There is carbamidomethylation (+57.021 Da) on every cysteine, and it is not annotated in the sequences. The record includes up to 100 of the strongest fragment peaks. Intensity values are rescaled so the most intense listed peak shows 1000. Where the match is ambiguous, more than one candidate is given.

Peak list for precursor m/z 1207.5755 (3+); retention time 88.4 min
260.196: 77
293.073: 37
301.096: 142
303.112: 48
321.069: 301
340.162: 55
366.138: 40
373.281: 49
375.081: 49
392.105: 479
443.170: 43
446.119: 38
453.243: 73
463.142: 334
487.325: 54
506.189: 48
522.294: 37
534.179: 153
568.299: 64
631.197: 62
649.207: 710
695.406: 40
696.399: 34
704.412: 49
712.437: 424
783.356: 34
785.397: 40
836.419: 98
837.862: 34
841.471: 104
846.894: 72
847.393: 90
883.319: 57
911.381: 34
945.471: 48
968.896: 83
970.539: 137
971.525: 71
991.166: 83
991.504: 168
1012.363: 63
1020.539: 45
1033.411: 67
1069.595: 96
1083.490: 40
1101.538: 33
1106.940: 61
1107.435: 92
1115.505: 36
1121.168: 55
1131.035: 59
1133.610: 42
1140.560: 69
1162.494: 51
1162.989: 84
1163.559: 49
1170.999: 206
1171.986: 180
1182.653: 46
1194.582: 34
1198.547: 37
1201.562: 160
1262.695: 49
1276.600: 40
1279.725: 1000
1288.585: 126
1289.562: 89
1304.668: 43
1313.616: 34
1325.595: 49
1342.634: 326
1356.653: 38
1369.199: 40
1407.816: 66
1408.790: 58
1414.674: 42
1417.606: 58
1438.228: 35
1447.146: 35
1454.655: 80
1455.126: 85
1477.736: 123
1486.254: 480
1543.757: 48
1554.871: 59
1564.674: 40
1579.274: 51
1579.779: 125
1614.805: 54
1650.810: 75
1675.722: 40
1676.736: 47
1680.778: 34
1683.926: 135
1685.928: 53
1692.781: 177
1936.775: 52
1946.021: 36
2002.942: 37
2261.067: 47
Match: CCAAADPHECYAK[Trimethyl]VFDEFKPLVEEPQNLIK
Match confidence: 85%
Modified residues: trimethylation on K13 | Chemical formula: C161H246N40O49S3 | Calculated monoisotopic mass: 3619.7149 Da | Bond coverage: 21 of 29 | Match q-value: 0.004 | Protein: Albumin (ALB, P02768) | Position in protein: 384-413 | Taxon: Homo sapiens | Precursor neutral mass: 3619.705 Da | Order not shown by the fragments: C10-V14, F15-D16, P25-Q26, I29-K30
Peak annotations: 1279.725 [y11] | 649.207 [b6] | 392.105 [b3] | 712.437 [y6] | 463.142 [b4] | 321.069 [b2] | 1201.562 [parent-H2O^3] | 534.179 [b5] | 970.539 [y8] | 1683.926 [y14] | 1579.779 [y26^2] | 1477.736 [y24-H2O^2] | 841.471 [y7] | 1069.595 [y9] | 1455.126 [b24^2] | 1162.989 [b19-NH3^2] | 260.196 [y2] | 1650.810 [y28^2] | 453.243 [internal PQNL] | 1407.816 [y12] | 568.299 [internal PLVEE] | 1012.363 [b9] | 631.197 [b6-H2O] | 1554.871 [y13] | 883.319 [b8] | 340.162 [internal PQN] | 487.325 [y4] | 1162.494 [b19-H2O^2] | 1262.695 [y11-NH3] | 373.281 [y3] | 704.412 [y12^2] | 303.112 [internal CAA] | 1676.736 [b14 13C] | 1182.653 [y10] | 1675.722 [b14] | 695.406 [y6-NH3] | 293.073 [a2] | 1946.021 [y16] | 1438.228 [y23^2]

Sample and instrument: Biological source: Homo sapiens. Digestion enzyme: trypsin. The mass spectrometer used for acquisition was Q Exactive HF.